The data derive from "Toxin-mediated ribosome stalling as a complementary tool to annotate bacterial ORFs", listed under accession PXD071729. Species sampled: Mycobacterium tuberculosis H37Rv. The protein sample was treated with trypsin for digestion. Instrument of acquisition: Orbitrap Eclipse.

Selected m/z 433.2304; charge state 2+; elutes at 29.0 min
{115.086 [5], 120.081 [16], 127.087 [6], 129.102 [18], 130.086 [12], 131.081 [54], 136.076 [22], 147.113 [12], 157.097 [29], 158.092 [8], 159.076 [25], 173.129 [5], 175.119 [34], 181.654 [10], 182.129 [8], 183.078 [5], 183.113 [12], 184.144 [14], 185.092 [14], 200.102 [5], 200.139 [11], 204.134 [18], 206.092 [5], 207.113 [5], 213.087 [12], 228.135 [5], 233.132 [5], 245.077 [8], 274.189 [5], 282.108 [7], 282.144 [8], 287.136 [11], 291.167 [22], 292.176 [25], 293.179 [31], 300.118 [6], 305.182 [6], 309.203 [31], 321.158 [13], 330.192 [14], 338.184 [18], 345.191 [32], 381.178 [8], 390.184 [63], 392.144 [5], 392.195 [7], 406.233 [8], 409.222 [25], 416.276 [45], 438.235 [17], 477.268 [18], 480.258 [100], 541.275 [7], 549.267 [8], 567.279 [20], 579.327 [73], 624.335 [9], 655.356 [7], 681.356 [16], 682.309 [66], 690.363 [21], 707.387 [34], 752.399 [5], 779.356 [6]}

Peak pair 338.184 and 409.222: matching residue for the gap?
gap=71.038; residue=alanine (A); residue mass=71.037

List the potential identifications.
SAQVAAYR
Posterior probability: 99%

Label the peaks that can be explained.
a(2) (131.081); immonium Y (136.076); y(1)-NH3 (158.092); b(2) (159.076); y(1) (175.119); b(3) (287.136); y(2)-NH3 (321.158); y(2) (338.184); y(3)-NH3 (392.195); y(3) (409.222); y(4) (480.258); y(5) (579.327); y(6)-NH3 (690.363); y(6) (707.387)
Probable second peptide in the scan: SPDEFSGK/2 at m/z 433.70, with y(1) (147.113); b(2) (185.092); y(2) (204.134); y(3) (291.167); b(3) (300.118); y(4) (438.235); y(5) (567.279); y(6) (682.309); y(7) (779.356)